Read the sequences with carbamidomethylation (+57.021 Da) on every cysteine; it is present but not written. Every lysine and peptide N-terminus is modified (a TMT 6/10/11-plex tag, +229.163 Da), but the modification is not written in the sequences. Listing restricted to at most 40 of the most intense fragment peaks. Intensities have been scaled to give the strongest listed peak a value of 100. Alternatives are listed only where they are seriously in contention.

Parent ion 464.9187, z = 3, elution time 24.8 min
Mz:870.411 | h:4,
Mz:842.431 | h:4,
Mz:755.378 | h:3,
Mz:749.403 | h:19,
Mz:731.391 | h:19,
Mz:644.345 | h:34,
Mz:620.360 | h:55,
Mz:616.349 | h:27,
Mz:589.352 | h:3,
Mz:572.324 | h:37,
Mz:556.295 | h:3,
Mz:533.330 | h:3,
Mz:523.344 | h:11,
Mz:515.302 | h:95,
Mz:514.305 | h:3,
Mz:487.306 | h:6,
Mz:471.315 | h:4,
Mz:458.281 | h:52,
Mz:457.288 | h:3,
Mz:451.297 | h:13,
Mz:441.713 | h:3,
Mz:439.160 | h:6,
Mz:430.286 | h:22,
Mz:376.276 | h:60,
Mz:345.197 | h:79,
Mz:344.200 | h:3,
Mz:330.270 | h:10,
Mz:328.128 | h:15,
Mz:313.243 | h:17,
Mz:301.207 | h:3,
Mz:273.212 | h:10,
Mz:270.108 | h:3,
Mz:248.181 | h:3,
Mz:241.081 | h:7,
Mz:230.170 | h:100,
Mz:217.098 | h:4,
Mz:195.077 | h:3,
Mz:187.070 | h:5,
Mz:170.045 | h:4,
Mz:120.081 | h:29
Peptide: DLGEEN(-17.03)FK
Conf.: 0.75
Close rivals: none found
Measured neutral mass: 1391.734 Da
Ions assigned: 376.28 [y1], 523.34 [y2], 620.36 [y3], 749.40 [y4], 345.20 [b1], 458.28 [b2], 515.30 [b3], 644.35 [b4], 870.41 [b6], 731.39 [y4-18], 755.38 [b5-18], 430.29 [a2], 487.31 [a3], 616.35 [a4], 187.07 [int. GE], 120.08 [immonium F], 230.17 [whole tag]

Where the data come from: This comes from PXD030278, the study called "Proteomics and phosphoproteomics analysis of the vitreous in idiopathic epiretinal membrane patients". Sample organism: Homo sapiens. The sample was digested using trypsin. The instrument was Orbitrap Exploris 480, and the fragmentation method was HCD.